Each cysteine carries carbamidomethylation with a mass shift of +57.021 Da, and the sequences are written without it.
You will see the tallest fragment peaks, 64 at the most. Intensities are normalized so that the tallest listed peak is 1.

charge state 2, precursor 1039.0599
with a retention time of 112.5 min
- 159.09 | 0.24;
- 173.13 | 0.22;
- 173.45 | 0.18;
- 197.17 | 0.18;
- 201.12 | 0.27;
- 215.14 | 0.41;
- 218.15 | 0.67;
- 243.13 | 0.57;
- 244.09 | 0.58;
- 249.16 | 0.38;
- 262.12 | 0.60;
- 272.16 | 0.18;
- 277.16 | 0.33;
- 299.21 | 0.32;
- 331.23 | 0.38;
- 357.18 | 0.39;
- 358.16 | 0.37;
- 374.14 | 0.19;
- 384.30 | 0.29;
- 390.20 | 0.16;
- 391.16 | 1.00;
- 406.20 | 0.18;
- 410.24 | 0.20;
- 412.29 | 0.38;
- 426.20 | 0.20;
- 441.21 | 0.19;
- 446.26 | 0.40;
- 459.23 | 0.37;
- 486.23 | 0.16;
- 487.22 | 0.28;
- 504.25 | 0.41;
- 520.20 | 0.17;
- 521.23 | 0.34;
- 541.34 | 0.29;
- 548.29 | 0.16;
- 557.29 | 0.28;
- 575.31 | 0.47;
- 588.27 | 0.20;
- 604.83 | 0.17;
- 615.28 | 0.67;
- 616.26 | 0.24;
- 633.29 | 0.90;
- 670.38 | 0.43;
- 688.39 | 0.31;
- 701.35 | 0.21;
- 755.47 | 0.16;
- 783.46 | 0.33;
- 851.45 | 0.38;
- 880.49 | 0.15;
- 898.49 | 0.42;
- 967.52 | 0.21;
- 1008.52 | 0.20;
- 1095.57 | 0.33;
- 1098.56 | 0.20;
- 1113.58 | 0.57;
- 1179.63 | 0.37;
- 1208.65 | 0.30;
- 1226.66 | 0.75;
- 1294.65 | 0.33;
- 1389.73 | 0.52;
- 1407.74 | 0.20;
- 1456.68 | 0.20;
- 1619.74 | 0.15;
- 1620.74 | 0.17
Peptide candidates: {"KGLLEEIDGGTIYIEDIAK": 0.99}
PTMs: none; Precursor error: +3.0 ppm; Matched intensity: 58%; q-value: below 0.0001; Protein match: Sigma-54 interaction domain protein (atoC, D5RBS7); Taxon: Fusobacterium nucleatum; Observed mass: 2076.105 Da; Order not fixed by the main ion series: K1-L3, G9-T11, A18-K19
Peak identities:
m/z 218.15: y2
m/z 331.23: y3
m/z 446.26: y4
m/z 575.31: y5
m/z 688.39: y6
m/z 851.45: y7
m/z 1179.63: y11
m/z 1294.65: y12
m/z 1407.74: y13
m/z 299.21: b3
m/z 412.29: b4
m/z 541.34: b5
m/z 670.38: b6
m/z 783.46: b7
m/z 898.49: b8
m/z 1113.58: b11
m/z 557.29: b11^2
m/z 1226.66: b12
m/z 1389.73: b13
m/z 201.12: y2-17
m/z 880.49: b8-18
m/z 1095.57: b11-18
m/z 548.29: b11-18^2
m/z 1208.65: b12-18
m/z 604.83: b12-18^2
m/z 384.30: a4
m/z 755.47: a7
m/z 215.14: int TI
m/z 243.13: int LE
m/z 249.16: int IY-28
m/z 272.16: int GTI
m/z 277.16: int IY
m/z 358.16: int EID
m/z 406.20: int YIE
m/z 521.23: int YIED

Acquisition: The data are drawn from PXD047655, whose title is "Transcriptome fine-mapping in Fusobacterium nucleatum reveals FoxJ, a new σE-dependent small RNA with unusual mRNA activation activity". Sample organism: Fusobacterium nucleatum subsp. nucleatum ATCC 23726. Conditions of this sample: strain: ATCC 23726; material: cells; genome: NZ_CP028109.1. Proteolytic enzyme: trypsin. Instrument: Orbitrap Fusion (fragmentation by HCD).